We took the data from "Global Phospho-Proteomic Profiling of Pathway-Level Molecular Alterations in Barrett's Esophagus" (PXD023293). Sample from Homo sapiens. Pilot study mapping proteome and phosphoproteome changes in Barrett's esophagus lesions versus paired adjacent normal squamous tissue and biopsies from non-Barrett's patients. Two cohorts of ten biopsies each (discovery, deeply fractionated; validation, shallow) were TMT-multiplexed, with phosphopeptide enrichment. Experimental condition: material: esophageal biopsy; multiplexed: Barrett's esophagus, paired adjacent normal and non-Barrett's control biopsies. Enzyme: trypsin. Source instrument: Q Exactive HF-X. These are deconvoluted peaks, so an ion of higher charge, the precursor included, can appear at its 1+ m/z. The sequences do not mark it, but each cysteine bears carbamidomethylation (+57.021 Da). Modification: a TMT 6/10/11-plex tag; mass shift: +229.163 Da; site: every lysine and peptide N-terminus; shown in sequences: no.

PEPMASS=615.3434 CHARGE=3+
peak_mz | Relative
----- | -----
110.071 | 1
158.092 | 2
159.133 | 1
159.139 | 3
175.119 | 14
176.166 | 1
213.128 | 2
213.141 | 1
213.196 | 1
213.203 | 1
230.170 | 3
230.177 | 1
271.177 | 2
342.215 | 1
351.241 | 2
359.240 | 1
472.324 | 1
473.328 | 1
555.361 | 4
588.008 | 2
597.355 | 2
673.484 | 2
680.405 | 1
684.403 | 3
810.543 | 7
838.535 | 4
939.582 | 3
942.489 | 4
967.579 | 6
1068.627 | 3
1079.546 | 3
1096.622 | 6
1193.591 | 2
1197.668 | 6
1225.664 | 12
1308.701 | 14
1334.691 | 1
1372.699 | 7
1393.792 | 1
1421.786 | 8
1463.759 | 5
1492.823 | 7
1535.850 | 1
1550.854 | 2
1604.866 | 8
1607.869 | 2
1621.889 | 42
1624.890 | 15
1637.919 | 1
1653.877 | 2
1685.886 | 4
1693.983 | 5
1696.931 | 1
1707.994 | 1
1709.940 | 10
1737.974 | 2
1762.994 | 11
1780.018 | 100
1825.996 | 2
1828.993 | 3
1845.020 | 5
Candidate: KNHEEEM[Oxidation]LALR, 99%
Modifications: oxidation on M7
Elemental formula: C73[13C]8H136N20[15N]2O24S
Calculated mass: 1843.0028 Da
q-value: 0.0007
Protein's organism: Homo sapiens
Order taken from the database: K1-N2, A9-L10
Peaks accounted for:
b7-CH4SO+	1308.70
y1+	175.12
b6+	1225.66
b8-CH4SO+	1421.79
b9-CH4SO+	1492.82
b7+	1372.70
a3+	810.54
b5+	1096.62
a6+	1197.67
b4+	967.58
y8-CH4SO+	942.49
b3+	838.54
y5-CH4SO+	555.36
a4+	939.58
y6-CH4SO+	684.40
whole tag	230.17
a5+	1068.63
y9-CH4SO+	1079.55
y1-NH3+	158.09
y10-CH4SO+	1193.59
a2+	673.48
y2-NH3+	271.18
b2++	351.24
y4+	472.32
y3+	359.24
immonium H	110.07
y3-NH3+	342.22